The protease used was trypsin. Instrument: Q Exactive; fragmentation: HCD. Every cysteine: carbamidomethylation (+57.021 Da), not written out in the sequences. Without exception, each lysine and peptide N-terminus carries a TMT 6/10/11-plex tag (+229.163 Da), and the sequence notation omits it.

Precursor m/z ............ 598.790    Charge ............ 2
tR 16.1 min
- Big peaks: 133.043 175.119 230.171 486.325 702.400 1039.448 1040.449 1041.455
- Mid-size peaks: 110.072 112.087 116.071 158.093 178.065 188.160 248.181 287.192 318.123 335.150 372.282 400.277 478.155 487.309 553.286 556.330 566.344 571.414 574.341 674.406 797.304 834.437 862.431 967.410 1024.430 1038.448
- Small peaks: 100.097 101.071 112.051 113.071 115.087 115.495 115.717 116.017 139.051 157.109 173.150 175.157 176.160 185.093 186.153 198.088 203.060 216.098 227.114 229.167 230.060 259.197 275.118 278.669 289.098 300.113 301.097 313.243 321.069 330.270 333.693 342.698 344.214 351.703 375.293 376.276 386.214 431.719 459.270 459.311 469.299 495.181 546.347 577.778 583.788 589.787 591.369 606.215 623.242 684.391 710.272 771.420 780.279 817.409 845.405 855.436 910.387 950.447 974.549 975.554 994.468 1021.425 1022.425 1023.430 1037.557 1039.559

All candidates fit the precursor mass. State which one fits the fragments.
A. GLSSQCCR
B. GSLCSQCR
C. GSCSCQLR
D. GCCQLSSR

The peptide is GLSSQCCR (A). Counting the matched b and y ions gives 13 for A, 7 for B, 3 for C and 3 for D.

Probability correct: 0.99
Peak labels: 101.071 is imm(Q) | 112.087 is imm(R-NH3) | 133.043 is imm(C(cam)) | 157.109 is y1-H2O | 158.093 is y1-NH3 | 175.119 is y1 | 230.171 is intact tag | 259.197 is a1 | 287.192 is b1 | 318.123 is y2-NH3 | 335.150 is y2 | 372.282 is a2 | 400.277 is b2 | 459.311 is a3 | 469.299 is b3-H2O | 478.155 is y3-NH3 | 487.309 is b3 | 495.181 is y3 | 546.347 is a4 | 556.330 is b4-H2O | 574.341 is b4 | 589.787 is precursor-H2O^2+ | 606.215 is y4-NH3 | 623.242 is y4 | 674.406 is a5 | 684.391 is b5-H2O | 702.400 is b5 | 710.272 is y5 | 780.279 is y6-NH3 | 797.304 is y6 | 834.437 is a6 | 845.405 is b6-NH3 | 862.431 is b6 | 910.387 is y7